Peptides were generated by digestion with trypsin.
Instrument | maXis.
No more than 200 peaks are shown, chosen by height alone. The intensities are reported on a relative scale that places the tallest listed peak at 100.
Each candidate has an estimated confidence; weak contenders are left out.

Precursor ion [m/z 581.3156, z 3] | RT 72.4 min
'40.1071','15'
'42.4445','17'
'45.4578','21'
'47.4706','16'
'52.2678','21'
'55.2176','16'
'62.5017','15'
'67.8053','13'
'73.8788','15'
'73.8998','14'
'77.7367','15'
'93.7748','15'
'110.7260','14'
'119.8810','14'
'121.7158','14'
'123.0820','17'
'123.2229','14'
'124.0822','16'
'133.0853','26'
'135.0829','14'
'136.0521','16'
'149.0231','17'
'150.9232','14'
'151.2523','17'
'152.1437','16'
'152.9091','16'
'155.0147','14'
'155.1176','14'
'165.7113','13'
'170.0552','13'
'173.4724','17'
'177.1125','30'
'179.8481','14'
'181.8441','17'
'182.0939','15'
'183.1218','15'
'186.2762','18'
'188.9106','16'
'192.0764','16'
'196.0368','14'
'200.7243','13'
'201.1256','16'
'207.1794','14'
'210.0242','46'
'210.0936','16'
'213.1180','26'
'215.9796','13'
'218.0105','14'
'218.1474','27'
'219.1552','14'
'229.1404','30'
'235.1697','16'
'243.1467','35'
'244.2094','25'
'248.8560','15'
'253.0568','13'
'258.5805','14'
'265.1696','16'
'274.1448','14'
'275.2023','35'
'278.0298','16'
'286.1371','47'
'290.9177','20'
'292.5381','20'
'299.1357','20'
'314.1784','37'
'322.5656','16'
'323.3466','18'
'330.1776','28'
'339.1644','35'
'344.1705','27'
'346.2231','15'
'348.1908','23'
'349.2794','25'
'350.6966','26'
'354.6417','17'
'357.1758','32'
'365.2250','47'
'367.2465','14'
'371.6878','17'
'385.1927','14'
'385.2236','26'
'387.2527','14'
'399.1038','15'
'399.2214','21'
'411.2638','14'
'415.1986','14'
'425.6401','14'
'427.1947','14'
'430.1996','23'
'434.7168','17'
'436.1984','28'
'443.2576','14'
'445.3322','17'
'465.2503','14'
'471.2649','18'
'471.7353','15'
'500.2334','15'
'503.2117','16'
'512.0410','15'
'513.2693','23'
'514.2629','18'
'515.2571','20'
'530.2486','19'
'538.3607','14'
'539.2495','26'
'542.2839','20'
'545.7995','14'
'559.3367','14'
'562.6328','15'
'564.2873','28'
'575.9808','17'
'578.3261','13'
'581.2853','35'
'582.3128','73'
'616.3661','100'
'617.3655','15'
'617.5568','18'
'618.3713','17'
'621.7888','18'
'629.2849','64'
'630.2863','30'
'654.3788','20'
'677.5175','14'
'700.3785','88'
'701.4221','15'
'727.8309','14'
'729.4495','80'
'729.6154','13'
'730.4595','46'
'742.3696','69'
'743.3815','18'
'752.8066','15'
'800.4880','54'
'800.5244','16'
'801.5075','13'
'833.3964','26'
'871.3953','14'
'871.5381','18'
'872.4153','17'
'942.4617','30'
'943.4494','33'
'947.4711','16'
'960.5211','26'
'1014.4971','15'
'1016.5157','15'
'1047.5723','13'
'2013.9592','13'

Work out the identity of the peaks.
y(2) +AK 218.1474 | y(5) +DLL 559.3367 | y(6) +G 616.3661 | y(7) +L 729.4495 | y(7)^2 365.2250 | y(8) +A 800.4880 | y(9) +A 871.5381 | b(2) +NK 243.1467 | b(3) +A 314.1784 | b(4) +A 385.2236 | b(5) +E 514.2629 | b(6) +D 629.2849 | b(7) +L 742.3696 | b(7)^2 371.6878 | b(9) +EA 942.4617 | b(9)^2 471.7353 | y(2)-NH3 201.1256 | LGD internal 286.1371 | ALGD internal 357.1758 | LGDL internal 399.2214 | y(6) M+1 617.3655 | b(6) M+1 630.2863 | y(7) M+1 730.4595

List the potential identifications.
NKAAEDLEAALGDLLAK
Certainty: secure

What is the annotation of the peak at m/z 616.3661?
The ion y(6) accounts for m/z 616.3661: the last 6 residues (GDLLAK), charge 1+.

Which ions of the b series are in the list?
b2, b3, b4, b5, b6, b7 and b9.